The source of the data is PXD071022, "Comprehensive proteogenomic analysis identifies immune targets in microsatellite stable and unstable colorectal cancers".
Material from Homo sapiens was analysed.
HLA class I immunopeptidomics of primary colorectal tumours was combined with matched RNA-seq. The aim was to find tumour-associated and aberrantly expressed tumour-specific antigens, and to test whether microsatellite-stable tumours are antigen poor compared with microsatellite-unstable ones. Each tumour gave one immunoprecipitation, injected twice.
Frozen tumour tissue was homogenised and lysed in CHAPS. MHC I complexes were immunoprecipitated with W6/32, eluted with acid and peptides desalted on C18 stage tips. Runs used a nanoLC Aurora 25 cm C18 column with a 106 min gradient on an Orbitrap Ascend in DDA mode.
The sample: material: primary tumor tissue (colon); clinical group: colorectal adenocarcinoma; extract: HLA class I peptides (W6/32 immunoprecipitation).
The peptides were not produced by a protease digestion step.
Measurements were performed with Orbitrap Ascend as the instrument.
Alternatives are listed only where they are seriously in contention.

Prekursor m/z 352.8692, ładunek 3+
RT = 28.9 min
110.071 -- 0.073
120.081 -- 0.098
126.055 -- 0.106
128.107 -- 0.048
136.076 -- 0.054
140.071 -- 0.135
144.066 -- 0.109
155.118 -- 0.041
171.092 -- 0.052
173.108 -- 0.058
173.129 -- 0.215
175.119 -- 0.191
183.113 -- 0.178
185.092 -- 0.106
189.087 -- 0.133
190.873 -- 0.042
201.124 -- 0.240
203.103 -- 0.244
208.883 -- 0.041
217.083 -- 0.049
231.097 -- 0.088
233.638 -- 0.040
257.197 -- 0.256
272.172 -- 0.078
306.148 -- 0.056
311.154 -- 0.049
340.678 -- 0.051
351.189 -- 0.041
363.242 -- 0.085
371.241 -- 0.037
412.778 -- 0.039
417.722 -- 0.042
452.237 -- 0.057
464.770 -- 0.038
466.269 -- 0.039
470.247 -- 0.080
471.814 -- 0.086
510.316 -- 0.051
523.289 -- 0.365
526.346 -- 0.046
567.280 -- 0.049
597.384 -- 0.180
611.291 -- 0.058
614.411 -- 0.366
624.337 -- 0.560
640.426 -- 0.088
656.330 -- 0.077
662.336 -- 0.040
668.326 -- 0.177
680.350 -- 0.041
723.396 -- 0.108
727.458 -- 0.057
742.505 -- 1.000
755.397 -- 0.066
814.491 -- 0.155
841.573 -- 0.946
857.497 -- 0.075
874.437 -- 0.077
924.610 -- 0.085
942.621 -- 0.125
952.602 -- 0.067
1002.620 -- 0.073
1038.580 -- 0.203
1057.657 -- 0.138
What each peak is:
y1 175.119
y2 272.172
y3 371.241
y8++ 464.770
y4-NH3 510.316
y5 640.426
y6 727.458
y7 814.491
Call: QNSSIRVPR (good)
Mods: none
Calculated monoisotopic mass: 1055.5836 Da
Error: +2.1 ppm
Intensity explained: 8%
Backbone bonds with an ion: 7 of 8
Stretches of unproven order: I5-R6
Probably co-isolated: DTVKALRVR/3 at m/z 353.22, with b2 217.083, y5 614.411, y6 742.505, y7 841.573, y8 942.621